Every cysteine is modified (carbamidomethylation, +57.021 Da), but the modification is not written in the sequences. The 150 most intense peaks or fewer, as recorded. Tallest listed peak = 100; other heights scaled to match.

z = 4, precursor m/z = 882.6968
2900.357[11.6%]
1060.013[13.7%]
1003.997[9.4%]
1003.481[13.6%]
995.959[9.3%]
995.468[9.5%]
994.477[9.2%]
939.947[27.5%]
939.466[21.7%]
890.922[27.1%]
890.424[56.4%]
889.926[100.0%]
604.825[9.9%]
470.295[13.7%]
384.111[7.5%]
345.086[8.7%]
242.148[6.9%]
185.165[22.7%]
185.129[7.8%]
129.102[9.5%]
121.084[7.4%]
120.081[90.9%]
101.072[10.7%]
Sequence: VLPAQATEYAFAFIQVPQDDDAR[+10.0083]TDAVDSVVR[+10.0083]
Conf.: tentative
Annotation:
185.129: y1
470.295: y4
604.825: y11²⁺
889.926: y16²⁺
939.466: y17²⁺
1003.481: y18²⁺
1060.013: y19²⁺
994.477: y18-H2O²⁺
185.165: a2
242.148: internal IQ
101.072: Q immonium
120.081: F immonium
121.084: F immonium M+1
890.424: y16²⁺ M+1
890.922: y16²⁺ M+2

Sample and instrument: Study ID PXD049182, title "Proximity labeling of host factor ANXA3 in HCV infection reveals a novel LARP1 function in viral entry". Protein cleavage by trypsin. The fragmentation method was HCD, and the measurements were made on Q Exactive.